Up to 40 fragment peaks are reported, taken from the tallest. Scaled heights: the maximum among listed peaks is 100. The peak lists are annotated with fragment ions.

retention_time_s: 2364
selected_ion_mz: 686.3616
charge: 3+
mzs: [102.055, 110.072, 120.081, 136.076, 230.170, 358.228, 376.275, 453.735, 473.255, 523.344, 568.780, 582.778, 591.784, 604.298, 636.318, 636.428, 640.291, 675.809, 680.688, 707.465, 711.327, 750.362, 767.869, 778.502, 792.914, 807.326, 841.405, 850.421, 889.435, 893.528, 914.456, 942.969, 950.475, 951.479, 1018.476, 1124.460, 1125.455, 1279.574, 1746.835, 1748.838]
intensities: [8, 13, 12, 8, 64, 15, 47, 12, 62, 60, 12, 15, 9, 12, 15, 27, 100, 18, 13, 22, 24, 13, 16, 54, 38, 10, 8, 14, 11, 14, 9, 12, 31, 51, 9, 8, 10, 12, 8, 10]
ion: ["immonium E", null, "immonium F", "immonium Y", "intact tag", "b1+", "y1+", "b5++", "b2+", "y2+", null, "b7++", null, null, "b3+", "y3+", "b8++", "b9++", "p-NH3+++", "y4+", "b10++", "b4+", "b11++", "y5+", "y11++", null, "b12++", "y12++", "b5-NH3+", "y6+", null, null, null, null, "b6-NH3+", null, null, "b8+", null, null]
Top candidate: [+229.1629]-QDYNREEDAALFK[+229.1629]
P(correct): 99%
PTMs: a TMT 6/10/11-plex tag on the N-terminus and a TMT 6/10/11-plex tag on K13 | Theoretical neutral mass: 2056.0631 Da | Mass error: -0.1 ppm | Matched intensity: 79% | Bond coverage: 11 of 12 | Stretches of unproven order: none

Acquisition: Material from Rattus norvegicus was analysed. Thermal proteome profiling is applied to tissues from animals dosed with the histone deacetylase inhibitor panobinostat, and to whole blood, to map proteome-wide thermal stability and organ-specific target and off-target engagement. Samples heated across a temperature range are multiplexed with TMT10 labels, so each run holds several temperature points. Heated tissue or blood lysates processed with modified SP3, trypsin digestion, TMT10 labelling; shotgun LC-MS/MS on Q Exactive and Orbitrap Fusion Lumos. Protease used: trypsin. Dissociation method: HCD.